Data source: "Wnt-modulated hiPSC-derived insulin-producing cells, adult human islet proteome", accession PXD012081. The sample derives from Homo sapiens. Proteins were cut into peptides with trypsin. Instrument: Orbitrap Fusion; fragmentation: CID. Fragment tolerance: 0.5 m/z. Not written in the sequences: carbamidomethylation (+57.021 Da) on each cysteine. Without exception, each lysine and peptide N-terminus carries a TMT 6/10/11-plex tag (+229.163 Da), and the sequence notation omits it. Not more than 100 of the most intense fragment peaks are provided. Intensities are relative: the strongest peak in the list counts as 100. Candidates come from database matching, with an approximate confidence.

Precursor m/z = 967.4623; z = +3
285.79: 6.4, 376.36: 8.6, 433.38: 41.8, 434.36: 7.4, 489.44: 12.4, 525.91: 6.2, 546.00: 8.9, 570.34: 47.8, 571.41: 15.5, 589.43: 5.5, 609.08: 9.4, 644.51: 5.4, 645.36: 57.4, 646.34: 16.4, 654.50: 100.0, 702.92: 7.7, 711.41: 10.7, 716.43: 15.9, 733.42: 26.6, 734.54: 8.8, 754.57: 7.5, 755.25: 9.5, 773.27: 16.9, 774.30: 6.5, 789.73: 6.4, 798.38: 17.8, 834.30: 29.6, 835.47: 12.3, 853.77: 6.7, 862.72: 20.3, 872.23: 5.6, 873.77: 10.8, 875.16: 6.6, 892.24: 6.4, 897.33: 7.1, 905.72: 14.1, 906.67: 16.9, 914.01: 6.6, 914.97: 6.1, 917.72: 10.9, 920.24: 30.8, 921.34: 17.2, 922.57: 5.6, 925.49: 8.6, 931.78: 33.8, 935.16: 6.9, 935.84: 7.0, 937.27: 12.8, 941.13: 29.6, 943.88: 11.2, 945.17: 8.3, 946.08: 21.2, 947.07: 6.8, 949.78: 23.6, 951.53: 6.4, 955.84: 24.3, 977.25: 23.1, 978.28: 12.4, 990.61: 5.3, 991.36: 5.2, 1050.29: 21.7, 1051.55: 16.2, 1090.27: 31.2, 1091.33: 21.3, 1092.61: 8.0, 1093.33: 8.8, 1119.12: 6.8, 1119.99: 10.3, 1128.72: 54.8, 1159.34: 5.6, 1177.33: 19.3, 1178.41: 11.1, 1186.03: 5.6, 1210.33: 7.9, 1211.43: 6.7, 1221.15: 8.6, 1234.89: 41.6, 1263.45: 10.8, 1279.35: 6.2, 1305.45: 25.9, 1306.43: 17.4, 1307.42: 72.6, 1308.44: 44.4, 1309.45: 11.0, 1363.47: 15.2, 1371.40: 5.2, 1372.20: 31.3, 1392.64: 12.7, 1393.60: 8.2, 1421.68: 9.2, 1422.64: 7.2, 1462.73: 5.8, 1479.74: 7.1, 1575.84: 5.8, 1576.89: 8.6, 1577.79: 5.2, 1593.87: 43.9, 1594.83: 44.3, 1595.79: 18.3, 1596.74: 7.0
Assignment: NWDAGFGLSGASSNPCSETYHGK
Estimated confidence: very high
PTMs: only the fixed ones; Formula: C120[13C]8H188N32[15N]2O41S; Share of listed intensity explained: 61%; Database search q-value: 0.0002; Protein match: Carboxypeptidase A1 (CPA1, P15085); Protein positions: 256-278; Observed mass: 2899.365 Da; Order taken from the database: N1-W2, G10-A11, S17-E18
Peak labels: 285.79 = y3^2; 376.36 = y1; 433.38 = y2; 434.36 = y2 isotope; 570.34 = y3; 571.41 = y3 isotope; 645.36 = b3; 646.34 = b3 isotope; 654.50 = y9^2; 711.41 = y10^2; 733.42 = y4; 734.54 = y4 isotope; 754.57 = y11^2; 773.27 = b5; 774.30 = b5 isotope; 798.38 = y12^2; 834.30 = y5; 835.47 = y5 isotope; 862.72 = y14^2; 905.72 = y15^2; 920.24 = b6; 921.34 = b6 isotope; 977.25 = b7; 978.28 = b7 isotope; 1050.29 = y7; 1090.27 = b8; 1091.33 = b8 isotope; 1093.33 = y19^2; 1128.72 = y20^2; 1159.34 = b9-18; 1177.33 = b9; 1178.41 = b9 isotope; 1186.03 = y21^2; 1210.33 = y8; 1211.43 = y8 isotope; 1234.89 = b21^2; 1263.45 = b22^2; 1305.45 = b11; 1306.43 = b11 isotope; 1307.42 = y9; 1308.44 = y9 isotope; 1392.64 = b12; 1393.60 = b12 isotope; 1421.68 = y10; 1422.64 = y10 isotope; 1479.74 = b13